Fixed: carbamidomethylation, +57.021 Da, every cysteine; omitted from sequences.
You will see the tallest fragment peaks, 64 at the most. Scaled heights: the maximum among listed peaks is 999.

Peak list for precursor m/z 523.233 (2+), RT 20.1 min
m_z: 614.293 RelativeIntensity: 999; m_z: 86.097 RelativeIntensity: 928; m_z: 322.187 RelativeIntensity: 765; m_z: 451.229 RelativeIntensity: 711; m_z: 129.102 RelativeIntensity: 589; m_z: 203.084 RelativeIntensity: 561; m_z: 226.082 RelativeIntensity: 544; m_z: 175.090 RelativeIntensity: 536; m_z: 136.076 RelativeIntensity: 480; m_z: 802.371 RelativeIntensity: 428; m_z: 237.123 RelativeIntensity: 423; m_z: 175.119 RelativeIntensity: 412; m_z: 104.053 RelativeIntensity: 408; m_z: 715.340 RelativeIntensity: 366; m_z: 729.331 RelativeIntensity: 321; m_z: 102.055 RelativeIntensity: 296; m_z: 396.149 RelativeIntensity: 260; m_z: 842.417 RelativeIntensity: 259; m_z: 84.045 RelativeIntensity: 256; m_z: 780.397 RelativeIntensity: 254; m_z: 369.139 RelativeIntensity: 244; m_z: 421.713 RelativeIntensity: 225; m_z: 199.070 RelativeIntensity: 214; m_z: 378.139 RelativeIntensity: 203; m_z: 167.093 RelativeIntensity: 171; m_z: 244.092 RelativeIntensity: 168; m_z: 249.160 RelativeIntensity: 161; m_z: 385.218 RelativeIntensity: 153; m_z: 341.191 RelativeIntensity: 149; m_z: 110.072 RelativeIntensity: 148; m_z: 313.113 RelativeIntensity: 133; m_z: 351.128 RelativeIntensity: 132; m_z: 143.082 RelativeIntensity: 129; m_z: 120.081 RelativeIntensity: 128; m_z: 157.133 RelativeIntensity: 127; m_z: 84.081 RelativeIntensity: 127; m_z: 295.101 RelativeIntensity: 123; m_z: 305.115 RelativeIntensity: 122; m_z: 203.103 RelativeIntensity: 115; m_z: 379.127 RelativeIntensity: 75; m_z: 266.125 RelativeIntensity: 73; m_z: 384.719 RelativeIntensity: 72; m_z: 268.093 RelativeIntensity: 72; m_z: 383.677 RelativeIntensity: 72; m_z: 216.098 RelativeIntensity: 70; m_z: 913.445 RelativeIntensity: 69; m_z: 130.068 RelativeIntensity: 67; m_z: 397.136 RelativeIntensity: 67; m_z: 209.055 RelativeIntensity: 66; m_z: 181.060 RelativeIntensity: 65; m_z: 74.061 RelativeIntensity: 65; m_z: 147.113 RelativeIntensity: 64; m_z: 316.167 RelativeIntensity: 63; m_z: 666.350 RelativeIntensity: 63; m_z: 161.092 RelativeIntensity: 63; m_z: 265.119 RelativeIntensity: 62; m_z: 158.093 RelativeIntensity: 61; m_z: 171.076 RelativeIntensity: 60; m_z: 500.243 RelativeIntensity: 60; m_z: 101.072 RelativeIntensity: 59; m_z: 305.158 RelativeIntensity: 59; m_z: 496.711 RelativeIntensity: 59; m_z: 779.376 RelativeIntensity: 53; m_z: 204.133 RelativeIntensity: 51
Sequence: ENSTYEFR
How sure: very strong
Formula: C45H64N12O17; Share of listed intensity explained: 41%; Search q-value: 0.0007; Taxon: Psylliodes chrysocephalus; Order not fixed by the main ion series: E1-N2
Peaks accounted for: 74.06 -> T immonium; 84.05 -> E-H2O immonium; 102.06 -> a1; 120.08 -> F immonium; 136.08 -> Y immonium; 158.09 -> y1-NH3; 175.12 -> y1; 216.10 -> a2; 226.08 -> b2-H2O; 244.09 -> b2; 305.16 -> y2-NH3; 313.11 -> b3-H2O; 322.19 -> y2; 451.23 -> y3; 614.29 -> y4; 715.34 -> y5; 802.37 -> y6

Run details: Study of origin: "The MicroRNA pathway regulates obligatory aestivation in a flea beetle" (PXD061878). Organism(s): Psylliodes chrysocephalus. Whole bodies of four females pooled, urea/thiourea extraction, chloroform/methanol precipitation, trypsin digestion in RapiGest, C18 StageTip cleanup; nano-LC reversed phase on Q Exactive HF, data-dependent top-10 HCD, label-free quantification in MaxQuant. Recorded for this sample: material: whole body, adult females (pool of 4). The digest was prepared with trypsin. How were the ions fragmented? By HCD.